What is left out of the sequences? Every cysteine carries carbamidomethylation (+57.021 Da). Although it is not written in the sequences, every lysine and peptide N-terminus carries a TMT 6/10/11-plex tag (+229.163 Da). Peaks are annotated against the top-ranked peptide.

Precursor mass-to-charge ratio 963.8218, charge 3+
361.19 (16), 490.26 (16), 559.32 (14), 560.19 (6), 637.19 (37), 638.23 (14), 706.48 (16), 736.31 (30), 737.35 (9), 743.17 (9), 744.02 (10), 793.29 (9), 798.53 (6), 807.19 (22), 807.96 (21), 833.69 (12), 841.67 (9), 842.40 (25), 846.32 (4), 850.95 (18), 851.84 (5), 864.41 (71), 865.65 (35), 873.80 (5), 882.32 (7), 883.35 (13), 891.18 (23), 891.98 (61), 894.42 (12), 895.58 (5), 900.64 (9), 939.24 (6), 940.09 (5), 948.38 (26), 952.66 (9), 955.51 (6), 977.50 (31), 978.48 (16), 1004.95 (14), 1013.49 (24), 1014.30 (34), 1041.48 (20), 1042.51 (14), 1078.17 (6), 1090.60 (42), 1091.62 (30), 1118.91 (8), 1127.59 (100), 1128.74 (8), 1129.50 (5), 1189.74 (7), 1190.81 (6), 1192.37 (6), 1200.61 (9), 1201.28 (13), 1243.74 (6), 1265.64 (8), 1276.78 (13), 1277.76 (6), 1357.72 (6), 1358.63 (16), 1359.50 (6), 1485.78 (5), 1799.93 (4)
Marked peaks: 361.19 = y(3) | 490.26 = y(4) | 559.32 = b(3) | 560.19 = b(3) M+1 | 637.19 = y(5) | 638.23 = y(5) M+1 | 706.48 = b(4) | 736.31 = y(6) | 737.35 = y(6) M+1 | 743.17 = b(11)^2 | 793.29 = b(5) | 798.53 = b(12)-H2O^2 | 807.19 = b(12)^2 | 846.32 = y(7)-H2O | 850.95 = b(13)^2 | 864.41 = y(7) | 894.42 = b(6) | 895.58 = b(6) M+1 | 900.64 = b(14)^2 | 977.50 = y(8) | 978.48 = y(8) M+1 | 1013.49 = b(16)^2 | 1041.48 = b(7) | 1042.51 = b(7) M+1 | 1090.60 = y(9) | 1091.62 = y(9) M+1 | 1189.74 = y(10) | 1190.81 = y(10) M+1 | 1200.61 = b(19)^2 | 1243.74 = b(9) | 1265.64 = b(20)^2 | 1276.78 = y(11) | 1277.76 = y(11) M+1 | 1357.72 = b(10) | 1358.63 = b(22)^2 | 1485.78 = b(11) | 1799.93 = b(14)
Interpretation: SEIFSTFSDNQQSVLIQVFEGER
Estimated confidence: 99%
Matched intensity: 55%
Backbone bonds with an ion: 18 of 22
Precursor neutral mass: 2888.444 Da

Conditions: The sample comes from Paratrimastix pyriformis. Recorded for this sample: material: cells; tmt channels: differential centrifugation subcellular fractions (LOPIT). Proteins were proteolysed with trypsin. Instrument used: Orbitrap Fusion. Fragmentation used: CID. MS2 resolution: low (0.5 m/z tolerance).